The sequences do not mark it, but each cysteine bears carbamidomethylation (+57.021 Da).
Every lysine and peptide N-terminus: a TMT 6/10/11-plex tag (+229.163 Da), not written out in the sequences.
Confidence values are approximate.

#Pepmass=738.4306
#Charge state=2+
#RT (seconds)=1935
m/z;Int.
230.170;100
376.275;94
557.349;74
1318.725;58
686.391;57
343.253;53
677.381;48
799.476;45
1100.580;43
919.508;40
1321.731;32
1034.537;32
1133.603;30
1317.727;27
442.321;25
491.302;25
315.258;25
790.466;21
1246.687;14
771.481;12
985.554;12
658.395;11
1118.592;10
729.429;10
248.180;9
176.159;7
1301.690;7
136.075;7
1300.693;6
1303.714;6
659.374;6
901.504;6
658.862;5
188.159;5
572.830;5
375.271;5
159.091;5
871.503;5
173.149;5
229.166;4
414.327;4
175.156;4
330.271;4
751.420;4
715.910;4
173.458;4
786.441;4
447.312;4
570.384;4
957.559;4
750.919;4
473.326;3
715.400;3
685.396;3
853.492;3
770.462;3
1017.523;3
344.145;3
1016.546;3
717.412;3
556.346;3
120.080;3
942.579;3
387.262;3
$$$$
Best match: LVDEIWDK (firm, 99%)
Chemical formula: C63[13C]8H112N12[15N]2O19 | Theoretical neutral mass: 1474.8437 Da | Precursor mass error: +2.0 ppm | Intensity explained: 73% | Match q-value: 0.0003 | Observed mass: 1474.847 Da | Order not fixed by the main ion series: none
Peak labels: 159.09 Imm-W, 230.17 whole tag, 315.26 a1, 343.25 b1, 344.15 int. VDE, 376.28 y1, 414.33 a2, 442.32 b2, 491.30 y2, 557.35 b3, 658.40 a4, 659.37 y3-H2O, 677.38 y3, 686.39 b4, 729.43 precursor-H2O++, 771.48 a5, 790.47 y4, 799.48 b5, 901.50 y5-H2O, 919.51 y5, 957.56 a6, 985.55 b6, 1034.54 y6, 1100.58 b7, 1133.60 y7

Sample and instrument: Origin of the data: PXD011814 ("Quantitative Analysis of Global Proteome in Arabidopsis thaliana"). Origin (species): Arabidopsis thaliana. The sample: material: seedling. The protein sample was treated with trypsin for digestion. The peptide ions were fragmented by HCD; the mass spectrometer was Q Exactive.